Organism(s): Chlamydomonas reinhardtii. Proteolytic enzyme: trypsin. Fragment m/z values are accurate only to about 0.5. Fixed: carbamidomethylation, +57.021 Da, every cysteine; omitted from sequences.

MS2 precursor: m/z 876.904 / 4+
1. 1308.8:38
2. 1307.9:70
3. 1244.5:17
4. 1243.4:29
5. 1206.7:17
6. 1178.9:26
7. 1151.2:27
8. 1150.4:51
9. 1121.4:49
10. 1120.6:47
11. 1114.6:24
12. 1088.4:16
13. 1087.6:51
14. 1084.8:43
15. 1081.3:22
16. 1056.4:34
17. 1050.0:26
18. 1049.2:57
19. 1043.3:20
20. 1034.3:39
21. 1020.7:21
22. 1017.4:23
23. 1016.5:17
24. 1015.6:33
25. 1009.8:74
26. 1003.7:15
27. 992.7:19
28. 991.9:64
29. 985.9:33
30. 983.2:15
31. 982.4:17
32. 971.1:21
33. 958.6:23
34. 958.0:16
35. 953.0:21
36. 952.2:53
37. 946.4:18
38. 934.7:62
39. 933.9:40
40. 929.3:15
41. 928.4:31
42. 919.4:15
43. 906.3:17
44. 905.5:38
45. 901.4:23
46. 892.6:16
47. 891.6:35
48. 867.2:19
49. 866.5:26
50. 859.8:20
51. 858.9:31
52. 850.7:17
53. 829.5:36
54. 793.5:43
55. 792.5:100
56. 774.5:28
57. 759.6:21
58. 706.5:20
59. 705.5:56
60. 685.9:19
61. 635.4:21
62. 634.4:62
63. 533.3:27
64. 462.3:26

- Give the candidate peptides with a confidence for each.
  AKEDALREDENVFDVSYEGMGEEVSATATDVK
Match probability: 0.99

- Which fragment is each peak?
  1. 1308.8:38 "?"
2. 1307.9:70 "b23++"
3. 1244.5:17 "?"
4. 1243.4:29 "b22++"
5. 1206.7:17 "y12"
6. 1178.9:26 "b21++"
7. 1151.2:27 "?"
8. 1150.4:51 "b20++"
9. 1121.4:49 "?"
10. 1120.6:47 "b31+++"
11. 1114.6:24 "?"
12. 1088.4:16 "?"
13. 1087.6:51 "?"
14. 1084.8:43 "b19++"
15. 1081.3:22 "?"
16. 1056.4:34 "b18++"
17. 1050.0:26 "?"
18. 1049.2:57 "b29+++"
19. 1043.3:20 "?"
20. 1034.3:39 "?"
21. 1020.7:21 "y10"
22. 1017.4:23 "?"
23. 1016.5:17 "?"
24. 1015.6:33 "?"
25. 1009.8:74 "?"
26. 1003.7:15 "?"
27. 992.7:19 "?"
28. 991.9:64 "b17++ or b27+++"
29. 985.9:33 "?"
30. 983.2:15 "?"
31. 982.4:17 "?"
32. 971.1:21 "?"
33. 958.6:23 "?"
34. 958.0:16 "b26+++"
35. 953.0:21 "?"
36. 952.2:53 "?"
37. 946.4:18 "?"
38. 934.7:62 "?"
39. 933.9:40 "?"
40. 929.3:15 "?"
41. 928.4:31 "?"
42. 919.4:15 "?"
43. 906.3:17 "?"
44. 905.5:38 "b24+++"
45. 901.4:23 "?"
46. 892.6:16 "y9 M+1"
47. 891.6:35 "y9"
48. 867.2:19 "?"
49. 866.5:26 "?"
50. 859.8:20 "?"
51. 858.9:31 "?"
52. 850.7:17 "?"
53. 829.5:36 "?"
54. 793.5:43 "y8 M+1"
55. 792.5:100 "y8"
56. 774.5:28 "y8-H2O"
57. 759.6:21 "b13++"
58. 706.5:20 "y7 M+1"
59. 705.5:56 "y7"
60. 685.9:19 "b12++"
61. 635.4:21 "y6 M+1"
62. 634.4:62 "y6"
63. 533.3:27 "y5"
64. 462.3:26 "y4"

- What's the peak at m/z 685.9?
  m/z 685.9 represents b12++, namely the first 12 residues (AKEDALREDENV), charge 2+.

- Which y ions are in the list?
  y4, y5, y6, y7, y8, y9, y10 and y12.

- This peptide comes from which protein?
  ABC transporter domain-containing protein (CHLRE_01g034950v5, A0A2K3E754), residues 153 to 184.

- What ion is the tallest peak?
  What appears at m/z 792.5 is y8, namely the last 8 residues (SATATDVK), charge 1+.